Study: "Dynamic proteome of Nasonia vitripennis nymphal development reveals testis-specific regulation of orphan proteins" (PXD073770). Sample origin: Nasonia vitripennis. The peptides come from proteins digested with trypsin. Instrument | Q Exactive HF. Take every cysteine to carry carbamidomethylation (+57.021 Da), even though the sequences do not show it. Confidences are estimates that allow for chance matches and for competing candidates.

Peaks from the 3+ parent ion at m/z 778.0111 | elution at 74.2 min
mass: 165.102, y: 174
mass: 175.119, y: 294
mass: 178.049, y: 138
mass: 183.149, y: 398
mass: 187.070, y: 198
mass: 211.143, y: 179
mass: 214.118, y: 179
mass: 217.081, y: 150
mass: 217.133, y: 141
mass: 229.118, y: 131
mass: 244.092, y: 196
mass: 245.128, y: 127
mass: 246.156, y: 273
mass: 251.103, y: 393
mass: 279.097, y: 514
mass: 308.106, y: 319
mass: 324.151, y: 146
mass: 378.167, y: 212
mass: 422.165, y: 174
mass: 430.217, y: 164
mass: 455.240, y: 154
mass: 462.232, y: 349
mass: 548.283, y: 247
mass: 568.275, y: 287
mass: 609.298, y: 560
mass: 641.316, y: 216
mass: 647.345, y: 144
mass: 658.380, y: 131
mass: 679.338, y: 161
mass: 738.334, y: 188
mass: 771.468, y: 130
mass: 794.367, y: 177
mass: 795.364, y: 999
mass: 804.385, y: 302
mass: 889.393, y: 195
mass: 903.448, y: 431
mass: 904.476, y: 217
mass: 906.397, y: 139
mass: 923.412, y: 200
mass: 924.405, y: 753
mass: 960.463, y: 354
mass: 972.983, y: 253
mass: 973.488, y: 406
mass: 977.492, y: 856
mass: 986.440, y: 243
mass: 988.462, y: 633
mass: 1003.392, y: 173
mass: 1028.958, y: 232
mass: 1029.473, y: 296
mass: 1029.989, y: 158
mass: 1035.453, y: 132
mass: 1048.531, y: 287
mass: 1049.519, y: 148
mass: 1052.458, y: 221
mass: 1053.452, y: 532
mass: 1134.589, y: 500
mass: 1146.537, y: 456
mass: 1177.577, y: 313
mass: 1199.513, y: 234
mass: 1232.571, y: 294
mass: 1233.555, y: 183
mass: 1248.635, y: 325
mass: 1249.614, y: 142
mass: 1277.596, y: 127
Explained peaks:
ion	m/z
y1	175.119
y5	679.338
y6	794.367
y7	923.412
y8	1052.458
y9	1199.513
y17 2+	1028.958
y7-NH3	906.397
b9-NH3	1003.392
Candidate peptides:
* QM(+15.99)PFRGDDGIFEEDFIEDR (0.90)
PTMs: oxidation on M2
Elemental formula: C101H146N26O36S
Protein match: Sorting nexin-3 (100123273, A0A7M7QNF5)
Position in protein: 101-119
Organism: Nasonia vitripennis
Neutral mass: 2331.011 Da
Residues whose order the peaks leave open: Q1-M2, P3-I10, F15-D18
Likely interfering peptide: AFVHWYVGEGMEEGEFSEAR (3+), giving y2 246.156, b4 455.240, y4 462.232, y5 609.298, b5 641.316, y7 795.364, b6 804.385, b7 903.448, y8 924.405, y9 1053.452, b10 1146.537